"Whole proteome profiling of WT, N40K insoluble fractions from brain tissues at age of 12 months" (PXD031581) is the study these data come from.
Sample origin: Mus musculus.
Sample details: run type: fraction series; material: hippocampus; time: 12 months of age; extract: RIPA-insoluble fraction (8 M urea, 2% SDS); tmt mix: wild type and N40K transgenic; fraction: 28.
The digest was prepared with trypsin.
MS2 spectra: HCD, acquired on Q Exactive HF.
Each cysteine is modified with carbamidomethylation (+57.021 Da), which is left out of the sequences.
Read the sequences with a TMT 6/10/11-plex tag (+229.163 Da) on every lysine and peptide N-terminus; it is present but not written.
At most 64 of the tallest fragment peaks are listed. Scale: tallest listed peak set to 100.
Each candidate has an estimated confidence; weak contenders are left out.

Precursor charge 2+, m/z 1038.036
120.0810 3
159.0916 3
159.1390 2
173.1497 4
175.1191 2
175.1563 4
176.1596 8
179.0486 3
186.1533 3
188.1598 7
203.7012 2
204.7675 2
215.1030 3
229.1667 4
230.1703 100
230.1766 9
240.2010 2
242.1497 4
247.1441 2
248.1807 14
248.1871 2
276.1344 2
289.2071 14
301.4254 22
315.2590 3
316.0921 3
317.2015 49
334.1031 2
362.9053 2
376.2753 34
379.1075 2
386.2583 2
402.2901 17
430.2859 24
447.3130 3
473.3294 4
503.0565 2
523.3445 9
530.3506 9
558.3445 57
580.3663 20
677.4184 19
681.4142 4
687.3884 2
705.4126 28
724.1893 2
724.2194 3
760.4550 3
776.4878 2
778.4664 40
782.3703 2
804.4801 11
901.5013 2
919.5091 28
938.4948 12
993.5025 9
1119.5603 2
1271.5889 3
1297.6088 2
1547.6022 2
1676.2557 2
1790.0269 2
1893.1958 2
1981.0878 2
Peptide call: SIQFVDW(+31.99)CPTGFK - probable, 90%
Modified residues: dioxidation on W7
Bond coverage: 12 of 12
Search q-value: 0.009
Peaks accounted for: imm. F 120.08, imm. W 159.09, VD internal 215.10, intact tag 230.17, IQ internal 242.15, FV internal 247.14, QF internal 276.13, a1 289.21, b1 317.20, DW(+31.99) internal 334.10, y1 376.28, W(+31.99)C internal 379.11, a2 402.29, b2 430.29, y2 523.34, a3 530.35, b3 558.34, y3 580.37, a4 677.42, y4 681.41, b4 705.41, y5-H2O 760.46, a5 776.49, y5 778.47, b5 804.48, b6-H2O 901.50, b6 919.51, y6 938.49, b7-H2O 1119.56, y8 1271.59, b8 1297.61